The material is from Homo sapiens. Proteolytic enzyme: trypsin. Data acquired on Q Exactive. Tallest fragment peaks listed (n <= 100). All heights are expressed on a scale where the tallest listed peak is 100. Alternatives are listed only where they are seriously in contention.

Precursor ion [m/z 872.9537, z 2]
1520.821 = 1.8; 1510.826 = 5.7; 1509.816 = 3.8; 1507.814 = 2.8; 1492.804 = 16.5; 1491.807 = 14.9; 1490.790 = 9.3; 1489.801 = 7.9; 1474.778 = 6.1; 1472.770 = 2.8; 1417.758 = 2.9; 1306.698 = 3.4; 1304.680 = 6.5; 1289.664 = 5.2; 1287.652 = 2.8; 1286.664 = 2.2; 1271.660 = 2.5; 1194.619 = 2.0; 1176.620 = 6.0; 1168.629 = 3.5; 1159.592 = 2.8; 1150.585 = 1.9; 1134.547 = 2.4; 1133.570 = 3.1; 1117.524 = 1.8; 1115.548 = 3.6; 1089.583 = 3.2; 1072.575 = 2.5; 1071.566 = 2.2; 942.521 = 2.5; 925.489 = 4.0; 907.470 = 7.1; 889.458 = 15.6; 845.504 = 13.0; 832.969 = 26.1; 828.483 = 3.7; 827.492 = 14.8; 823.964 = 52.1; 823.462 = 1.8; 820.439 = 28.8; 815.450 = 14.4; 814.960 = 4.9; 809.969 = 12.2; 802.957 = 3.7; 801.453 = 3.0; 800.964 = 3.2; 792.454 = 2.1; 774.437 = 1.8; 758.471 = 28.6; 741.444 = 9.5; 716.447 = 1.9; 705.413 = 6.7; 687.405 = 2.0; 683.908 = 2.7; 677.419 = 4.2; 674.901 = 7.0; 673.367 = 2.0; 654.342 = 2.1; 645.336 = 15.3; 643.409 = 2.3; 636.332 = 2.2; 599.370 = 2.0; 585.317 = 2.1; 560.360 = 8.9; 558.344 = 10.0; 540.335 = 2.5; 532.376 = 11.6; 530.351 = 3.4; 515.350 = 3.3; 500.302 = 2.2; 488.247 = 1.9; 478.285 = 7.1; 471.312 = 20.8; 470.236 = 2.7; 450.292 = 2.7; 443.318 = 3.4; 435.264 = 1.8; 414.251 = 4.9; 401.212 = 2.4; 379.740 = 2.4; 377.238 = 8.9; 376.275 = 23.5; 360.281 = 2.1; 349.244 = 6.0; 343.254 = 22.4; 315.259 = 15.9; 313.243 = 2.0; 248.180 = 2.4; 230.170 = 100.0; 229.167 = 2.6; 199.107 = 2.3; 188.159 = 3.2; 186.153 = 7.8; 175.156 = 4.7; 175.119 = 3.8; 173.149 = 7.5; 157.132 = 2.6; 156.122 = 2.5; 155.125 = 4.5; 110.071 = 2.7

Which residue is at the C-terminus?
It is lysine (K).

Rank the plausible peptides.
{"(+229.16)-LQSFDS(+79.97)PERK(+229.16)": "99%"}

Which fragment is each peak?
ion	m/z
intact tag	230.17
a1	315.26
b1	343.25
y1	376.28
y5-98^2+	414.25
a2	443.32
b2	471.31
y2-17	515.35
a3	530.35
y2	532.38
b3-18	540.34
b3	558.34
b9-98^2+	636.33
y3-18	643.41
a4	677.42
b4-18	687.41
b4	705.41
y4-17	741.44
y4	758.47
b5	820.44
precursor-98^2+	823.96
y5-98	827.49
b6-98	889.46
y6-98	942.52
y7-98	1089.58
b8-98	1115.55
y8-98	1176.62
b9-98	1271.66
y9-98	1304.68

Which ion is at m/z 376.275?
The peak at m/z 376.275 is y1: the last residue (K), charge 1+.

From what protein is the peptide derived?
RNA-binding protein 6 (RBM6, P78332), residues 1020 to 1029.

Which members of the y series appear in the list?
y1, y2 and y4.

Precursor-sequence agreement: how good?
From the calculated m/z, 872.9554, an error of -1.9 ppm follows.